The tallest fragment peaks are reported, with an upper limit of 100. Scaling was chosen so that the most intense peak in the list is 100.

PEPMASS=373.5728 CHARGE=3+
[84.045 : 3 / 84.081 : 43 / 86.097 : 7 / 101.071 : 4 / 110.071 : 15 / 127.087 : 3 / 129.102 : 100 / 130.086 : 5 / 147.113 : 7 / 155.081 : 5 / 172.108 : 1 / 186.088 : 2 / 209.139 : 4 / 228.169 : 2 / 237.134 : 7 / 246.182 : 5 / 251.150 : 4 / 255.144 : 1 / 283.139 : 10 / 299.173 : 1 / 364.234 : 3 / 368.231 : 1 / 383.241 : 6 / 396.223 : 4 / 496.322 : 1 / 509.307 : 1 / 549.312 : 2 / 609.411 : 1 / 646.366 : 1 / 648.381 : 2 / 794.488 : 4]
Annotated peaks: 147.11 = y1 | 246.18 = y2 | 383.24 = y3 | 496.32 = y4 | 609.41 = y5 | 794.49 = y7 | 228.17 = b2 | 129.10 = y1-H2O | 130.09 = y1-NH3 | 364.23 = b4-H2O | 283.14 = int. PGQ | 299.17 = int. GQL | 396.22 = int. PGQL | 509.31 = int. PGQLI | 646.37 = int. PGQLIH | 84.05 = Imm-Q-NH3 | 84.08 = Imm-K-NH3 | 86.10 = Imm-L/I | 101.07 = Imm-Q | 110.07 = Imm-H
Interpretation: VKPGQLIHVK, very high, 99%
Monoisotopic mass: 1117.6972 Da
Mass error: -0.5 ppm
Backbone bonds with an ion: 7 of 9
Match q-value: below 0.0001
Measured neutral mass: 1117.697 Da

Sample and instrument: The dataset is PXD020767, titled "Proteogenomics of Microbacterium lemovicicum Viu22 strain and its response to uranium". The sample was obtained from Microbacterium sp. LEw-1055. The sample: strain: Viu22. Digestion: trypsin. Instrument of acquisition: Q Exactive HF.